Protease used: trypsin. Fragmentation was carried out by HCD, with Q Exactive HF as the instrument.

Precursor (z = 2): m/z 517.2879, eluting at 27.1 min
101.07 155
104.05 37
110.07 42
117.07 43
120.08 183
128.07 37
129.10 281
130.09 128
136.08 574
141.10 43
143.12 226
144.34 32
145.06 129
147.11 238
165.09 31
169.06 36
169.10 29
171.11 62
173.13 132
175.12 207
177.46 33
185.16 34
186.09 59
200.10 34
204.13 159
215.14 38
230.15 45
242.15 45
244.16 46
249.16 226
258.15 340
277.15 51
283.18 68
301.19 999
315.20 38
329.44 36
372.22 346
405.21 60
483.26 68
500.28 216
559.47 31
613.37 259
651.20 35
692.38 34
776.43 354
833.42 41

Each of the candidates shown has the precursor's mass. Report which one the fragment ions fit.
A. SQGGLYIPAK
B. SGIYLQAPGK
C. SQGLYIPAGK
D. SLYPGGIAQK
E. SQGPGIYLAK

Pick B, SGIYLQAPGK.

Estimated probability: 99%
Fragment assignments: {"y3": 301.19, "imm Y": 136.08, "y7": 776.43, "y4": 372.22, "b3": 258.15, "y1-H2O": 129.10, "y6": 613.37, "y1": 147.11, "int GI-CO": 143.12, "int IY-CO": 249.16, "y5": 500.28, "y2": 204.13, "imm Q": 101.07, "b2": 145.06, "y1-NH3": 130.09, "y5-NH3": 483.26, "y3-H2O": 283.18, "int GI": 171.11, "int YLQ": 405.21, "int IY": 277.15, "int LQ": 242.15, "a3": 230.15, "int AP-CO": 141.10, "a2": 117.07, "int QA": 200.10, "int AP": 169.10}